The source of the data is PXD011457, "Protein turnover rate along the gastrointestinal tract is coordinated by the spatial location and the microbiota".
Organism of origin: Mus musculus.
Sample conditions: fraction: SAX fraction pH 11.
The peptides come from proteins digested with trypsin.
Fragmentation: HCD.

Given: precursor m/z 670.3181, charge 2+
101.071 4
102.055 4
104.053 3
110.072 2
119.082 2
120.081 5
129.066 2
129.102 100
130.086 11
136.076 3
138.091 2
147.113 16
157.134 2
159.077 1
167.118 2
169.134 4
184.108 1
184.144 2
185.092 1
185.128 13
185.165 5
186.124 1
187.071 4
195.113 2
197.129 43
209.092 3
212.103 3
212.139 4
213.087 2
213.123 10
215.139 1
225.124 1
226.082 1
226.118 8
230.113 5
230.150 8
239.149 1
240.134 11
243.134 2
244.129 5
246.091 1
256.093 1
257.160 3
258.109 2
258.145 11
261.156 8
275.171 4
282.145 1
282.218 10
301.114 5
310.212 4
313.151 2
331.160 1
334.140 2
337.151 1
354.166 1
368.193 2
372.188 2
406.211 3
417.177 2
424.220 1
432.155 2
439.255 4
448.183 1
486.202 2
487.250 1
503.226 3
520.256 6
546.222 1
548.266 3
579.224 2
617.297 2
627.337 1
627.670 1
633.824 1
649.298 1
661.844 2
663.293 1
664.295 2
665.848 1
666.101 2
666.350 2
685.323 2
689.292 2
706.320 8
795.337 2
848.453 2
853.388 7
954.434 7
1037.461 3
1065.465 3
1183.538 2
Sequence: [Carbamidomethyl]-VTQTFGENMQK - 90%
Elemental formula: C56H90N16O20S; Theoretical neutral mass: 1338.6238 Da; Intensity explained: 56%; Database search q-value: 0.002; Source protein: Apolipoprotein A-IV (Apoa4, P06728); Protein's organism: Mus musculus; Order not fixed by the main ion series: none
Matched peaks:
  129.102 a1
  147.113 y1
  130.086 y1-NH3
  240.134 b2-H2O
  258.145 b2
  230.150 a2
  706.320 y6
  954.434 y8
  853.388 y7
  520.256 y4
  230.113 internal TQ
  120.081 Imm-F
  301.114 internal GEN
  101.071 Imm-Q
  275.171 y2
  187.071 internal GE
  102.055 Imm-E
  212.103 internal TQ-H2O
  257.160 y2-H2O
  406.211 y3
  1065.465 b9
  104.053 Imm-M
  503.226 y4-NH3
  368.193 b3-H2O
  1183.538 y10
  617.297 b5-NH3
  334.140 internal FGE
  313.151 internal TQT-H2O
  689.292 y6-NH3
  432.155 internal GENM
  448.183 internal FGEN
  649.298 y5
  159.077 internal GE-CO
  246.091 internal NM
  331.160 internal TQT
  487.250 b4